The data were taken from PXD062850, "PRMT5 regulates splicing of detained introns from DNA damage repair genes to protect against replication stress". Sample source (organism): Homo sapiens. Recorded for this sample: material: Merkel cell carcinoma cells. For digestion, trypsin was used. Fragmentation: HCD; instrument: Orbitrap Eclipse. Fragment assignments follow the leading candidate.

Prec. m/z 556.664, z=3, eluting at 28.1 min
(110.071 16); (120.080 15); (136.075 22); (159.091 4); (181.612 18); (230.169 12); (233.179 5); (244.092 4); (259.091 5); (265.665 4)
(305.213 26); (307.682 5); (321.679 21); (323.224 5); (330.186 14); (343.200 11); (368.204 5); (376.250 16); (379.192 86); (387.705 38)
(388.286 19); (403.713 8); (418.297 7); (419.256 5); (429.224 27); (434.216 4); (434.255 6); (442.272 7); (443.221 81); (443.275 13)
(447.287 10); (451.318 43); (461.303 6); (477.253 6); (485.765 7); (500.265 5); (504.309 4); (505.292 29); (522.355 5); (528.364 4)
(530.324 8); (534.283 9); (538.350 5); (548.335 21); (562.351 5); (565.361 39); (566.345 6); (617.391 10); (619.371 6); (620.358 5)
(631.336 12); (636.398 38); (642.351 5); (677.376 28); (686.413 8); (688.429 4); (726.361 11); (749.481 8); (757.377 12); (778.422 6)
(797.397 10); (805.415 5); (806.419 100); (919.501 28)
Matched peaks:
ion	m/z
tag ion	305.213
b1	376.250
b2	447.287
y1	451.318
b3-H2O	530.324
b3	548.335
y2	565.361
y3-NH3	619.371
y3	636.398
b4	677.376
y4	749.481
a5	778.422
b5	806.419
b6	919.501
Peptide: [TMTpro]-AATEELLANK[TMTpro] 99%
Formula: C61[13C]14H128N14[15N]4O23; Theoretical neutral mass: 1666.9751 Da; Intensity explained: 37%; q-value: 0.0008; Source protein: TATA element modulatory factor (TMF1, P82094); Position in protein: 816-825